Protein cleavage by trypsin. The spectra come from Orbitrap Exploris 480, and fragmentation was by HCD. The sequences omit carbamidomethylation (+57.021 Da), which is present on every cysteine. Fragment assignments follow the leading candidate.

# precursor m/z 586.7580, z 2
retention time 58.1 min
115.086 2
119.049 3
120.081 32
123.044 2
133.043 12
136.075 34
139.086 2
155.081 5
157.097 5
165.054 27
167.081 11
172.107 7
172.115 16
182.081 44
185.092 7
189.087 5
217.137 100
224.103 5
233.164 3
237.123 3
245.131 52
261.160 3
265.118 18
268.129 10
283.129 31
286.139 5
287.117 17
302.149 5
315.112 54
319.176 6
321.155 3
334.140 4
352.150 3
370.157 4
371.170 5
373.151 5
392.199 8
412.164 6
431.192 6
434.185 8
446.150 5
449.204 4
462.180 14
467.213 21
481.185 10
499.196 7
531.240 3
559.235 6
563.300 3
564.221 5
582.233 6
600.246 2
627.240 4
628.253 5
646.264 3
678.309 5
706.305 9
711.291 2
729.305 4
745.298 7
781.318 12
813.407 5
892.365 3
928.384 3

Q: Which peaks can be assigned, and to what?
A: {"y1": 182.081, "y2": 283.129, "y3": 370.157, "y4": 467.213, "y5": 627.240, "y7": 781.318, "y8": 928.384, "b2": 245.131, "b3": 392.199, "b6": 706.305, "y2-H2O": 265.118, "y3-H2O": 352.150, "y4-H2O": 449.204, "a2": 217.137, "a6": 678.309, "int(PG)": 155.081, "int(PS-CO)": 157.097, "int(PS-H2O)": 167.081, "int(PS)": 185.092, "int(ST)": 189.087, "int(IF-CO)": 233.164, "int(IF)": 261.160, "int(PST-H2O)": 268.129, "int(PST)": 286.139, "int(FPG)": 302.149, "int(PGC)": 315.112, "int(PGCP)": 412.164, "int(FPGC)": 462.180, "int(PGCPS)": 499.196, "int(PGCPST)": 600.246, "imm(F)": 120.081, "imm(C(cam))": 133.043, "imm(Y)": 136.075}

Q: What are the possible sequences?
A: MIFPGCPSTY (secure)

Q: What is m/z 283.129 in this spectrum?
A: The annotation at m/z 283.129 is y2, which stands for the last 2 residues (TY), charge 1+.

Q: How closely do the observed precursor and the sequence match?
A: Taking 586.7594 as the calculated m/z, the error equals -2.3 ppm.